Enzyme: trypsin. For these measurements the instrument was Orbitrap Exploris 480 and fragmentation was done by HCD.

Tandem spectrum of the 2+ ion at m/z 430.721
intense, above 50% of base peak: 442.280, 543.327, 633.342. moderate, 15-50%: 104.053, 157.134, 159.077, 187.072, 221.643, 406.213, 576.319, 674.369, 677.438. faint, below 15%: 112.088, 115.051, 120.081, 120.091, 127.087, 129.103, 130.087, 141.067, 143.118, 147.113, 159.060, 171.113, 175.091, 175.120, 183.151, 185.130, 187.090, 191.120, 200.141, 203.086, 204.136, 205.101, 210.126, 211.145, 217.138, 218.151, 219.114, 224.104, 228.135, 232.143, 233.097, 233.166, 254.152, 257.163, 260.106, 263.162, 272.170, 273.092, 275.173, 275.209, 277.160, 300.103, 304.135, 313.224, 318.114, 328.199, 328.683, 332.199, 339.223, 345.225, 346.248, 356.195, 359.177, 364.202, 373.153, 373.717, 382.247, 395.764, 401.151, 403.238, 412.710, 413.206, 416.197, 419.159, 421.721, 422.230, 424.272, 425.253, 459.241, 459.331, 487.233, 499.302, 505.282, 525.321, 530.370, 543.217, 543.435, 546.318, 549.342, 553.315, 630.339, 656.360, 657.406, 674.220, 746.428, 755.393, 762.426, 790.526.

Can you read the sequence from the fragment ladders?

With a charge of 2+, the precursor at m/z 430.721 amounts to 859.427 Da as a neutral molecule.

y ladder from the C-terminus, baseline water + proton = 19.018:
y1 175.120: +156.102 = R
y2 232.143: +57.023 = G
y3 345.225: +113.082 = L/I
y4 442.280: +97.055 = P
y5 543.327: +101.047 = T
y6 674.369: +131.042 = M
From the end of the y ladder to the whole peptide (MH+): 186.07 = a gap (could be W, or A + D, or E + G, in either order)

The b series goes from the N-terminus, and its starting value is a proton (1.007):
b(n) 187.072: +186.065 = a gap (could be W, or A + D, or E + G, in either order)
b(n) 318.114: +131.042 = M
b(n) 419.159: +101.045 = T

Reading, N- to C-terminus: (186.065 Da)MTPLGR (unresolved stretches are given as masses). Each L may be isoleucine.

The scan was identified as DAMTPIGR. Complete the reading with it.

DA weighs 186.064, for the gap of 186.065.
Its calculated mass is 859.422 Da, and the precursor gives 859.427.

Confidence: very high
Fragment assignments:
* 175.120 = y1
* 232.143 = y2
* 345.225 = y3
* 442.280 = y4
* 221.643 = y4^2
* 543.327 = y5
* 272.170 = y5^2
* 674.369 = y6
* 187.072 = b2
* 318.114 = b3
* 419.159 = b4
* 328.199 = y3-NH3
* 424.272 = y4-H2O
* 425.253 = y4-NH3
* 525.321 = y5-H2O
* 263.162 = y5-H2O^2
* 656.360 = y6-H2O
* 328.683 = y6-H2O^2
* 364.202 = y7-H2O^2
* 300.103 = b3-H2O
* 401.151 = b4-H2O
* 159.077 = a2
* 143.118 = int IG-CO
* 171.113 = int IG
* 175.091 = int AM-CO
* 183.151 = int PI-CO
* 203.086 = int AM
* 205.101 = int MT-CO
* 211.145 = int PI
* 233.097 = int MT
* 304.135 = int AMT
* 104.053 = Imm-M
* 112.088 = Imm-R-NH3